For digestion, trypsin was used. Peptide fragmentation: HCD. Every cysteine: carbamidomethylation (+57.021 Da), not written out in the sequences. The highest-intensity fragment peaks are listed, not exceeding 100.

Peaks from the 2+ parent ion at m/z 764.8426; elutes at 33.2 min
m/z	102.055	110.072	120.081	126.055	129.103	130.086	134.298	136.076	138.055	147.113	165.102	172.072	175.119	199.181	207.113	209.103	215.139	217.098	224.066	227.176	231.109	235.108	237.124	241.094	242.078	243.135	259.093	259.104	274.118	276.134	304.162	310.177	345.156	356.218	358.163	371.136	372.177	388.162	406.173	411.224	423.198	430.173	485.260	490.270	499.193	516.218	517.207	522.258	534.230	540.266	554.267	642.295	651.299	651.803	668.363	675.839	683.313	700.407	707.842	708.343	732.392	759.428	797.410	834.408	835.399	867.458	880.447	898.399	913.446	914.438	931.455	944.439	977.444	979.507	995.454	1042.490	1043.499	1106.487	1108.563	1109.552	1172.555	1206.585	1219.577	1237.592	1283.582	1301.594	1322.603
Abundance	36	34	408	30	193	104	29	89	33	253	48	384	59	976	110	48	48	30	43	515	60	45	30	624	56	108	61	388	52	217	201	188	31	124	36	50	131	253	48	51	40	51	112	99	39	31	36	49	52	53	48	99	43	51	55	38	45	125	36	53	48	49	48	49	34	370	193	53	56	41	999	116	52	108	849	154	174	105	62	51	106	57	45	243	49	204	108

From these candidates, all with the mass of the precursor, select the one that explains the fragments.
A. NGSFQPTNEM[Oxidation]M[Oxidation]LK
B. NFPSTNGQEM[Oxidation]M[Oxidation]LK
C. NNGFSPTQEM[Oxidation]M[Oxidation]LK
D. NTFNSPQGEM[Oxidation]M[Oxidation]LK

It is A, NGSFQPTNEM[Oxidation]M[Oxidation]LK. b and y ions that find a matching peak: 9 for A, 3 for B, 3 for C and 3 for D.

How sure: 0.99
Annotation:
102.055: imm E
120.081: imm F
129.103: y1-H2O
130.086: y1-NH3
147.113: y1
172.072: b2
231.109: a3
241.094: b3-H2O
242.078: b3-NH3
259.104: b3
388.162: b4-H2O
406.173: b4
490.270: y4-CH4SO
516.218: b5-H2O
517.207: b5-NH3
534.230: b5
554.267: y4
683.313: y5
834.408: y7-CH4SO
898.399: y7
931.455: y8-CH4SO
977.444: y8-H2O
995.454: y8
1106.487: y9-NH3
1206.585: y10-CH4SO